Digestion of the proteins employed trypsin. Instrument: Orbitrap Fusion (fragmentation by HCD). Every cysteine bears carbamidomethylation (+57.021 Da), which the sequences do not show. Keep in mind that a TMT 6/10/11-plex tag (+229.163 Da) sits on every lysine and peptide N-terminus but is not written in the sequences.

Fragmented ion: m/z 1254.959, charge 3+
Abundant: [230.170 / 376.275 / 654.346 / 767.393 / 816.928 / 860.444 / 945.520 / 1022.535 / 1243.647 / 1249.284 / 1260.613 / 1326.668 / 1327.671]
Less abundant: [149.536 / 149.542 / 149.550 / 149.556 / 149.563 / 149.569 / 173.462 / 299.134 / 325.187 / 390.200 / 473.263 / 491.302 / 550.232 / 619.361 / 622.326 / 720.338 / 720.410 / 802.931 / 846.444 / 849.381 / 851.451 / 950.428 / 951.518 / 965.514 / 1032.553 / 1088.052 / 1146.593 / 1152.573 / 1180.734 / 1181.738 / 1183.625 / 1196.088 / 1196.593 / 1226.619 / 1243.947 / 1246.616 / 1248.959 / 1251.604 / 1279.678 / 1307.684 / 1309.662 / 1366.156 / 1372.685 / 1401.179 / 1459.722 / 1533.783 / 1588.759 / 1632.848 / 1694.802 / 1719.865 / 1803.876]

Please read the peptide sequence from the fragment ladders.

Precursor (3+) at m/z 1254.959: neutral mass 3761.855 Da.

y series, read from the C-terminus, starting from water plus a proton (19.018):
y1 376.275: +357.257 = K(+229.16)
y2 491.302: +115.027 = D
y3 619.361: +128.059 = Q
y4 720.410: +101.049 = T
y6 945.520: +225.110 = a gap that fits P + Q (order open)
y7 1032.553: +87.033 = S
y8 1146.593: +114.040 = N
y9 1243.647: +97.054 = P
y10 1372.685: +129.038 = E
y11 1459.722: +87.037 = S
y12 1588.759: +129.037 = E
Delta mass, final y ion to intact peptide (MH+): 2174.10 = residues left unassigned

b-ion ladder, read starting at the N-terminus, from a single proton (1.007):
b1 390.200: +389.193 = C(+57.02) with the terminal +229.16
b2 550.232: +160.032 = C(+57.02)
b4 720.338: +170.106 = a gap that fits A + V, or G + L/I (order open)
b5 849.381: +129.043 = E
b6 950.428: +101.047 = T
b7 1307.684: +357.256 = K(+229.16)
b9 1533.783: +226.099 = a gap that fits E + P (order open)
b10 1632.848: +99.065 = V
b11 1719.865: +87.017 = S

Between the cleavages of b 1719.865 and y 1588.759, by the precursor mass: 455.25 = residues left unassigned

That gives CC[170.106]ETK[226.099]VS[455.25]ESEPNS[225.110]TQDK; these steps do not settle the rest.

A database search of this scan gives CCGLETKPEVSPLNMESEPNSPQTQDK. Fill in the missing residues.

GL accounts for the 170.106 gap (calc. 170.106).
PE accounts for the 226.099 gap (calc. 226.095).
PLNM accounts for the 455.25 gap (calc. 455.220).
PQ accounts for the 225.110 gap (calc. 225.111).
Peptide mass: 3761.852 Da (calculated).

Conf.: 99%
Ion assignments: y1 at 376.275, y2 at 491.302, y3 at 619.361, y4 at 720.410, y6 at 945.520, y6++ at 473.263, y7 at 1032.553, y8 at 1146.593, y9 at 1243.647, y9++ at 622.326, y10 at 1372.685, y11 at 1459.722, y12 at 1588.759, b1 at 390.200, b2 at 550.232, b4 at 720.338, b5 at 849.381, b6 at 950.428, b7 at 1307.684, b7++ at 654.346, b9 at 1533.783, b9++ at 767.393, b10 at 1632.848, b10++ at 816.928, b11 at 1719.865, b11++ at 860.444, b13++ at 965.514, b14++ at 1022.535, b15++ at 1088.052, b16++ at 1152.573, b17++ at 1196.088, b18++ at 1260.613, b20++ at 1366.156, y9-NH3 at 1226.619, b18-H2O++ at 1251.604, parent-H2O+++ at 1248.959, parent-NH3+++ at 1249.284, internal-PNS at 299.134, internal-PLN at 325.187, intact tag at 230.170, b17++ 13C at 1196.593